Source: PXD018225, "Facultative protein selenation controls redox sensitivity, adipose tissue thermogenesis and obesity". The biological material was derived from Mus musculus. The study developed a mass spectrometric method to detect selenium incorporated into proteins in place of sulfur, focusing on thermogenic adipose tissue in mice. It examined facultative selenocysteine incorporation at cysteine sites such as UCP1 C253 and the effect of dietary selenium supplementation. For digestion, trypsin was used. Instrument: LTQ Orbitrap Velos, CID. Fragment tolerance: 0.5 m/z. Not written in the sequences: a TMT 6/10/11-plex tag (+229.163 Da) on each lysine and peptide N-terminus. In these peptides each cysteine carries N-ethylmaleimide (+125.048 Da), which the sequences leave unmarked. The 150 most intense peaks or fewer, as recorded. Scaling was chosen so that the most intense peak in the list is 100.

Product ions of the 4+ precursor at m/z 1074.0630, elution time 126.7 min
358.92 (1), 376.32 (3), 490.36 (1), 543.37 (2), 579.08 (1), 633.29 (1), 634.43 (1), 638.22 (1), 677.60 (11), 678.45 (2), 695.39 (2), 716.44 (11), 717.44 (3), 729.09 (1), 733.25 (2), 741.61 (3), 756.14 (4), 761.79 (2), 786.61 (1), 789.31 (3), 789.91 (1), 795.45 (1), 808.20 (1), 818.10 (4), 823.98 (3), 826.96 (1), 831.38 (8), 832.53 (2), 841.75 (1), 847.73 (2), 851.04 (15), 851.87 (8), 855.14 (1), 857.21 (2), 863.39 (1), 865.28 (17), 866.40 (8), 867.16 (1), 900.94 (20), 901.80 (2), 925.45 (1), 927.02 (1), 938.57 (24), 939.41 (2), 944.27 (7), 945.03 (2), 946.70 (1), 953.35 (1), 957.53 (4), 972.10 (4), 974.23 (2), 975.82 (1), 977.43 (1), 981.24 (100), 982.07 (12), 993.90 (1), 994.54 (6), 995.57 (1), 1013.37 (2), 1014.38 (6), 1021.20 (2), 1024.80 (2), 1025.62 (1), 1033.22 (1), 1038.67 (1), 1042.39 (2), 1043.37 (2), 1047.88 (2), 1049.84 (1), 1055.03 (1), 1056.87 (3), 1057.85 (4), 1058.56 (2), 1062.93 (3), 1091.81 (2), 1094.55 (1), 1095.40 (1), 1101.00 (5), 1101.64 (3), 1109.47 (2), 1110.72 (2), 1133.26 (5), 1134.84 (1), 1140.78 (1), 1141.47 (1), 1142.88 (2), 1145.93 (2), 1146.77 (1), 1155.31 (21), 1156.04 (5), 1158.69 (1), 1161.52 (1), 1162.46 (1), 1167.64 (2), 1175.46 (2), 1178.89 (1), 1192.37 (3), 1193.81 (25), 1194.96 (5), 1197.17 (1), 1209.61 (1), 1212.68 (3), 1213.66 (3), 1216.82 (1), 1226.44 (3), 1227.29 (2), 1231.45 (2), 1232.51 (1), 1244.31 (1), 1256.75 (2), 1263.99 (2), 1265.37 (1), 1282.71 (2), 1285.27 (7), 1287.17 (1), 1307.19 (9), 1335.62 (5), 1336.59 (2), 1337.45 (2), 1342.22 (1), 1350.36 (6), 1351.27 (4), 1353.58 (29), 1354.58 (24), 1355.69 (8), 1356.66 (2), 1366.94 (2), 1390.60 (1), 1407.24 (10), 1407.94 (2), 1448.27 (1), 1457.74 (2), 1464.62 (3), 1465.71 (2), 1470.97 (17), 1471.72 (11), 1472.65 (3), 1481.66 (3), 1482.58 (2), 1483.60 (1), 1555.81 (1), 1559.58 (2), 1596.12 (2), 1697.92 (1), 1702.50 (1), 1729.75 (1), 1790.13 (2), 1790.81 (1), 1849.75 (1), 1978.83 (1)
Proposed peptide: RYCVRPNSGIIDPGSIVTVSVMLQPFDYDPNEK [firm]
Elemental formula: C186[13C]8H304N46[15N]2O57S2; Calculated monoisotopic mass: 4292.2015 Da; Share of listed intensity explained: 53%; Source protein: Vesicle-associated membrane protein-associated protein A (Vapa, Q9WV55); Protein positions: 58-90; Residues the ladder does not order: R1-D12, P13-V17, T18-M22, P25-F26, P30-E32
Fragment annotation: y1+ 376.32 | y9++ 677.60 | y4+ 716.44 | y4+ iso1 717.44 | y5+ 831.38 | y5+ iso1 832.53 | b21-H2O+++ 851.04 | b12++ 865.28 | b22+++ 900.94 | b23+++ 938.57 | b24+++ 981.24 | y6+ 994.54 | y6+ iso1 995.57 | b17++ 1091.81 | a6+ 1101.64 | y7+ 1109.47 | b28+++ 1155.31 | y9-H2O+ 1335.62 | b22++ 1350.36 | y9+ 1353.58 | y9+ iso1 1354.58 | b23++ 1407.24 | y10-NH3+ 1464.62 | y10-NH3+ iso1 1465.71 | b24++ 1470.97 | y10+ 1481.66 | y10+ iso1 1482.58